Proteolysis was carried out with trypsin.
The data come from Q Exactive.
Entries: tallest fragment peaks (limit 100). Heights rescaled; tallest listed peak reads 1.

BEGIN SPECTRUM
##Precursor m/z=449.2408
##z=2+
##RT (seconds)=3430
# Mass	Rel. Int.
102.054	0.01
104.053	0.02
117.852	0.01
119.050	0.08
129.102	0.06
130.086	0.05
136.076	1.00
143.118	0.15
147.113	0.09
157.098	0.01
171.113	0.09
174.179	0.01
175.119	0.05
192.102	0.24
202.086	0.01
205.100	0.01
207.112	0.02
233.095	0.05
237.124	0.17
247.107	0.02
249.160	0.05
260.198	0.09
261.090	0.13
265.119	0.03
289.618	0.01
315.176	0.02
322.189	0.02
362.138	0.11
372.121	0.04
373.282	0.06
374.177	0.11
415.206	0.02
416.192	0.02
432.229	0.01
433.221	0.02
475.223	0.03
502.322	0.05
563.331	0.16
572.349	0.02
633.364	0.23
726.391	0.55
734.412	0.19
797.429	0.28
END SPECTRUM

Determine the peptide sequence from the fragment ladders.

The precursor at m/z 449.2408, charge 2+, has a neutral mass of 896.467 Da.

For the y series, read from the C-terminus and start from water plus a proton (19.018):
y1 147.113: +128.095 = K
y2 260.198: +113.085 = L/I
y3 373.282: +113.084 = L/I
y4 502.322: +129.040 = E
y5 633.364: +131.042 = M
y6 734.412: +101.048 = T
Whole peptide (MH+) minus the last y ion: 163.06 = Y

YTMELLK, calculated mass 896.468 Da, is the peptide that was matched. Note that the steps do not separate L from I.

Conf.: 99%
Matched peaks: {"102.054": "immonium E", "104.053": "immonium M", "129.102": "y1-H2O", "130.086": "y1-NH3", "136.076": "immonium Y", "147.113": "y1", "205.100": "int TM-CO", "233.095": "int TM", "237.124": "a2", "247.107": "b2-H2O", "260.198": "y2", "261.090": "int ME", "265.119": "b2", "362.138": "int TME", "373.282": "y3", "374.177": "int MEL", "475.223": "int TMEL", "502.322": "y4", "633.364": "y5", "734.412": "y6"}